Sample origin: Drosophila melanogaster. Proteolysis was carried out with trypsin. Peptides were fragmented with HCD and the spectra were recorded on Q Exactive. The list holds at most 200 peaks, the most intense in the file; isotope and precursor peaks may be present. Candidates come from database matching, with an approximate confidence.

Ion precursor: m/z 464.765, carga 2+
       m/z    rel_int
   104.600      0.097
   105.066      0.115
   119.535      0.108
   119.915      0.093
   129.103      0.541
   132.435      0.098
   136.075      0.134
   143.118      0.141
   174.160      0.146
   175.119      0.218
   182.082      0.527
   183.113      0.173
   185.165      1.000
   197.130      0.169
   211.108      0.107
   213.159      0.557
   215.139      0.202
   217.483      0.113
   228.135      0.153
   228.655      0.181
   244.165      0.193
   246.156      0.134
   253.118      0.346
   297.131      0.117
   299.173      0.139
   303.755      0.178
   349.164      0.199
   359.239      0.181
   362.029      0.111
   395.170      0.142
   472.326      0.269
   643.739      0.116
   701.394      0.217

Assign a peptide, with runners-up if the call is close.
LNNDLIAR (0.99)

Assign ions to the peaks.
175.119 (y1) | 211.108 (b2-NH3) | 228.135 (b2) | 246.156 (y2) | 359.239 (y3) | 472.326 (y4) | 701.394 (y6)

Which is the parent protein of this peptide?
Short stop, isoform H (shot, A1Z9J3), residues 6206 to 6213.

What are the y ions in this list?
y1, y2, y3, y4 and y6.

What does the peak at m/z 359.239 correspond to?
The peak at m/z 359.239 comes from y3, that is, the last 3 residues (IAR), charge 1+.